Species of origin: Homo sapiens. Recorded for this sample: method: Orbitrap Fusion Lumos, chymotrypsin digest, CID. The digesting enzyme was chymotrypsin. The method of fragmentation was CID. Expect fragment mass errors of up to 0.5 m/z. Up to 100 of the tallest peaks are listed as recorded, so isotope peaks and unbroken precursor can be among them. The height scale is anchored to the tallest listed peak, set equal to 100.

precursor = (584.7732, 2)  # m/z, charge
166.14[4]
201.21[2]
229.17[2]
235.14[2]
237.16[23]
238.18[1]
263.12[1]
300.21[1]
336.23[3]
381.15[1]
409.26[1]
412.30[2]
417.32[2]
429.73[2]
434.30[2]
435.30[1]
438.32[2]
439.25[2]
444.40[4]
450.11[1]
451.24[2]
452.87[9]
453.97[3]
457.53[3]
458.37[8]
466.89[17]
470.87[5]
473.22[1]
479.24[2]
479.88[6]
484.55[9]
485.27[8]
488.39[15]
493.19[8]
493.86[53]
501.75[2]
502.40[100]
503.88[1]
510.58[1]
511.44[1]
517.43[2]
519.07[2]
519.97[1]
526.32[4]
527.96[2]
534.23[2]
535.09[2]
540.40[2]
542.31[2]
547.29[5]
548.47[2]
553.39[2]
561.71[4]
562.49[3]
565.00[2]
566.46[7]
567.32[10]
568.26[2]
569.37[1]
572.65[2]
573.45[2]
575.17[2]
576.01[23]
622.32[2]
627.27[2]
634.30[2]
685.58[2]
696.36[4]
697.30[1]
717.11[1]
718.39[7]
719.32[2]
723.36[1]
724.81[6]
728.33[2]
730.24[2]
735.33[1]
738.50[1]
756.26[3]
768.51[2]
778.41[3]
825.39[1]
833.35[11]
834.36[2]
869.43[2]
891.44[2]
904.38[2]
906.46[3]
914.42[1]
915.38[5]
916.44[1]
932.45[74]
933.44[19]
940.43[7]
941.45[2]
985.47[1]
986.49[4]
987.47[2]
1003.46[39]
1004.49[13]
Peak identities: 166.14 y1 +F, 237.16 y2 +A, 336.23 y3 +V, 451.24 y4 +D, 778.41 y7 +RGN, 906.46 y8 +Q, 718.39 b6, 833.35 b7 +D, 932.45 b8 +V, 466.89 b8^2, 1003.46 b9 +A, 502.40 b9^2, 915.38 b8-17, 986.49 b9-17, 576.01 parent-18^2, 719.32 b6 isotope, 834.36 b7 isotope, 916.44 b8-17 isotope, 933.44 b8 isotope, 987.47 b9-17 isotope, 1004.49 b9 isotope
Call: DFQRGNDVAF (prob. 99%)
Elemental formula: C51H73N15O17
Precursor mass error: +0.8 ppm
Intensity explained: 57%
Cleavages seen: 6 of 9
From protein: Galectin-3 (LGALS3, P17931)
Location: 148-157
Taxon: Homo sapiens
Neutral mass: 1167.532 Da